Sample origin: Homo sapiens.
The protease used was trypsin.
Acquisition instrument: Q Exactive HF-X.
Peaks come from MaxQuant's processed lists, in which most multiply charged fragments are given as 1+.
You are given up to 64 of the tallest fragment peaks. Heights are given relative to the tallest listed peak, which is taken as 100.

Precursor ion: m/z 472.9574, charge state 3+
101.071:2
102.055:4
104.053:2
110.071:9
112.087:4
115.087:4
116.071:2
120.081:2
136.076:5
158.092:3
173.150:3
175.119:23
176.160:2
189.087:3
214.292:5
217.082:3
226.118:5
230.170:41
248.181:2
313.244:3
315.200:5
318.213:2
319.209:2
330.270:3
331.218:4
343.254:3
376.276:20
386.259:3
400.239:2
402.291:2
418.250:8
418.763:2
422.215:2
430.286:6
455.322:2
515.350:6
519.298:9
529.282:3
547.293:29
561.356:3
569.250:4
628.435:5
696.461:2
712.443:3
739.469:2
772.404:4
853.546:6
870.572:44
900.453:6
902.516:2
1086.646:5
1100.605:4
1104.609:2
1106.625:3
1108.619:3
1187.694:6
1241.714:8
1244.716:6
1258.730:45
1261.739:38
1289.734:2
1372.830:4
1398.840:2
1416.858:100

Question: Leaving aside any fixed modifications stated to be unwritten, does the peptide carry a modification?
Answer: Yes, specifically a TMT 6/10/11-plex tag on the N-terminus and a TMT 6/10/11-plex tag on K7.

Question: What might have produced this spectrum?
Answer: [+229.1629]-TSEPQLK[+229.1629]R, probability 99%

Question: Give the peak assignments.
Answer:
immonium Q	101.071
immonium E	102.055
immonium R-NH3	112.087
y1-NH3	158.092
y1	175.119
intact tag	230.170
b1	331.218
b2-H2O	400.239
b2	418.250
y2-NH3	515.350
a3	519.298
b3-H2O	529.282
b3	547.293
y3-NH3	628.435
int(PQLK[+229.1629])	696.461
b5	772.404
y5-NH3	853.546
y5	870.572
y7	1086.646
prec	1416.858

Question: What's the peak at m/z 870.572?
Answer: That peak, m/z 870.572, is y5: the last 5 residues (PQLKR), charge 1+.